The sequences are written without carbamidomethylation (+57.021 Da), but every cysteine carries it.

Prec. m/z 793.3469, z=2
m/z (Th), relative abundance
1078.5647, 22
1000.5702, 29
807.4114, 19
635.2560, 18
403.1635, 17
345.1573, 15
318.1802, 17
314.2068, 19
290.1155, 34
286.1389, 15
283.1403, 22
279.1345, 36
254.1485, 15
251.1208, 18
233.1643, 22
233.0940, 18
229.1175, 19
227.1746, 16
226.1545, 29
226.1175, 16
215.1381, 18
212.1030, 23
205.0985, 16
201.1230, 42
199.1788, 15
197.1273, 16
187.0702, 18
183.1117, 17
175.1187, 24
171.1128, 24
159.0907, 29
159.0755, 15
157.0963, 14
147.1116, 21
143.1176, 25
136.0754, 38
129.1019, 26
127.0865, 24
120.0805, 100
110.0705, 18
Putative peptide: TMGMVDIFNGDADLS (very weak, 30%)
Peak annotations:
mz,ion
120.0805,F immonium
201.1230,y2-H2O
205.0985,a2
233.0940,b2
290.1155,b3
403.1635,int GMVD
635.2560,b6

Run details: Source organism: Homo sapiens. Sample conditions: material: saliva. Proteins were digested with trypsin. Run on Q Exactive, fragmented with HCD.